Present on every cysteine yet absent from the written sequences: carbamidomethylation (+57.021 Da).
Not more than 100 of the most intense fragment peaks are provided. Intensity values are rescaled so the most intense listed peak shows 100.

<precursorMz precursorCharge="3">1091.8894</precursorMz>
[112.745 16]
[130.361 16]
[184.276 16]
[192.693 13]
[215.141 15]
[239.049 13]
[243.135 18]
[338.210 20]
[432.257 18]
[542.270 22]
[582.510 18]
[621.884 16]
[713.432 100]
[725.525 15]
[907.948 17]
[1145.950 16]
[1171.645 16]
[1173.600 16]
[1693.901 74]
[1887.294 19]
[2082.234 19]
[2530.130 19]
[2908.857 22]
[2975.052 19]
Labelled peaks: 432.257 -> y4, 713.432 -> y7 +PIA, 1171.645 -> y11, 1693.901 -> y16, 243.135 -> b2 +EL, 338.210 -> b3-H2O, 542.270 -> b5-H2O, 215.141 -> a2
Sequence: ELLM(ox)GIFEMGWEKPSPIQEESIPIALSGR [45%]; alternatively ELLMGIFEM(ox)GWEKPSPIQEESIPIALSGR [15%]
Precursor neutral mass: 3272.646 Da

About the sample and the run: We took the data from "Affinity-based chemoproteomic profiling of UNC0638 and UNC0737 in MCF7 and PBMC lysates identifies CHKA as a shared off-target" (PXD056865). Sampled organism(s): Homo sapiens. Sample details: strain: MCF7; material: whole cell lysate; extract: affinity pull-down on immobilised UNC0965 (biotinylated UNC0638). Enzymatic digestion was performed using trypsin. The instrument in this experiment was Q Exactive. Charge deconvolution was applied to those fragments whose charge was readable.